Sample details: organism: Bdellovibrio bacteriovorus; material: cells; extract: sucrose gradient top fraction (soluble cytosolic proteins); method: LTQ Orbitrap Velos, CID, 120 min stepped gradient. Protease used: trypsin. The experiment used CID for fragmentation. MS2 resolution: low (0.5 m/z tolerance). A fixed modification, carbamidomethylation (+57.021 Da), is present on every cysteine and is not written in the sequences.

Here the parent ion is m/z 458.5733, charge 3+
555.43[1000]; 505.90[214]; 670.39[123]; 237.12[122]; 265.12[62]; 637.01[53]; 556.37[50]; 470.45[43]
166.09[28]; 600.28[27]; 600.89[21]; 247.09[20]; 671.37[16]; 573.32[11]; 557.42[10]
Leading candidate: TYVAGTSYDLRK - high
Mods: none | Formula: C61H96N16O20 | Calculated mass: 1372.6987 Da | Source protein: Transketolase (B9G79_02120, A0A1Z3N4N1) | Location: 525-536 | Taxon: Bdellovibrio bacteriovorus | Residues the ladder does not order: G5-K12
Annotated peaks: [(470.45, "y8 2+"), (505.90, "y9 2+"), (555.43, "y10 2+"), (637.01, "y11 2+"), (265.12, "b2"), (247.09, "b2-H2O"), (237.12, "a2")]